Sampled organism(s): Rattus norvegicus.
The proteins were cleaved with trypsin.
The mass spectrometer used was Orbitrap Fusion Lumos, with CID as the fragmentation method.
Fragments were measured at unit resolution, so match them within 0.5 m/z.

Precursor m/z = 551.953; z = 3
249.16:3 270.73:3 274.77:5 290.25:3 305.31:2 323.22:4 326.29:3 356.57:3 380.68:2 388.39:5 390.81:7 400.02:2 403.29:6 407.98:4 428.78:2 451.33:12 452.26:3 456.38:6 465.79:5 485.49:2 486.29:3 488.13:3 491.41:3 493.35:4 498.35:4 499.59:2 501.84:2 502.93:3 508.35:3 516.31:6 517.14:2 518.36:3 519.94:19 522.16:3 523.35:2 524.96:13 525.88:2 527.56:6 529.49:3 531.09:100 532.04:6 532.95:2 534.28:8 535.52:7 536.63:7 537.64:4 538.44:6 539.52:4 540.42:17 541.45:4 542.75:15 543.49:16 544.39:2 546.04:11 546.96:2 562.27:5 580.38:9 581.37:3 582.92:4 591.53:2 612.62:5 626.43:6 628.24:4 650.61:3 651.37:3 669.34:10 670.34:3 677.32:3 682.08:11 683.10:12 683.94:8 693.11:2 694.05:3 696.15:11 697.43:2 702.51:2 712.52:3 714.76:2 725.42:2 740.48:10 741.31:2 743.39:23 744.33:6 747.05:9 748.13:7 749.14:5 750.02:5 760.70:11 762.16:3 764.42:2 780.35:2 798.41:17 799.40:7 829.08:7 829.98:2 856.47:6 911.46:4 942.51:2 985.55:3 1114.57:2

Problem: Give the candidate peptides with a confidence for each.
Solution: [+304.2071]-STSYIEEHIDR [almost certain]

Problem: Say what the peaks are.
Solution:
| m/z | ion |
|---|---|
| 290.25 | y2 |
| 403.29 | y3 |
| 540.42 | y4 |
| 669.34 | y5 |
| 798.41 | y6 |
| 911.46 | y7 |
| 493.35 | b2 |
| 580.38 | b3 |
| 743.39 | b4 |
| 856.47 | b5 |
| 985.55 | b6 |
| 1114.57 | b7 |
| 683.10 | b9^2+ |
| 740.48 | b10^2+ |
| 725.42 | b4-18 |
| 546.04 | precursor-18^3+ |
| 541.45 | y4 M+1 |
| 670.34 | y5 M+1 |
| 744.33 | b4 M+1 |
| 799.40 | y6 M+1 |

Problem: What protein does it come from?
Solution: Vacuolar protein sorting-associated protein 33B (Vps33b, Q63616), residues 379 to 389.